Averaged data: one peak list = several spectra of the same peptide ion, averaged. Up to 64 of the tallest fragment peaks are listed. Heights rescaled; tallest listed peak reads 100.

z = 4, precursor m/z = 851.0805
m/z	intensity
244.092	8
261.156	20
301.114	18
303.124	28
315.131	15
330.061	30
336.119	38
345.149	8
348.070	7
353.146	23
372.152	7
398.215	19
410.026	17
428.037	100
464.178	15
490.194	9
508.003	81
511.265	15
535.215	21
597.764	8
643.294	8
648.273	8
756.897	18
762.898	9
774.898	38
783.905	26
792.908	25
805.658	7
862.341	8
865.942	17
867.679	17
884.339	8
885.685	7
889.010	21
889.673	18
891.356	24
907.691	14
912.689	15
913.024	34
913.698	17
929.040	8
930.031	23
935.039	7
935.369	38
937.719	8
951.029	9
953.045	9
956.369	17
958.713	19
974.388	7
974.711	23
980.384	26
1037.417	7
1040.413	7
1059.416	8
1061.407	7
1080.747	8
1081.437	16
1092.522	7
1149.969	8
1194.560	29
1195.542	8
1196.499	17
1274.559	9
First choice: YGDQAMAGM[Oxidation]DHSQM[Oxidation]MGHMGHGNMNHMNHGGK, very low; alternatively YGDQAMAGM[Oxidation]DHSQMMGHM[Oxidation]GHGNMNHMNHGGK, very low; alternatively YGDQAMAGM[Oxidation]DHSQMM[Oxidation]GHMGHGNMNHMNHGGK, very low; alternatively YGDQAMAGMDHSQM[Oxidation]MGHM[Oxidation]GHGNMNHMNHGGK, very low
Positional isomers that this scan does not fully resolve.
Ion assignments (best match): b3 (336.119); y25^3+ isotope (913.024); y24^3+ (889.010); b5 (535.215); y3 (261.156); y4 (398.215); y26^3+ (956.369); y11 (1196.499); b4 (464.178); y25^3+ (912.689); y6 (643.294)

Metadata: Sample source (organism): Escherichia coli. The fragments were produced by HCD.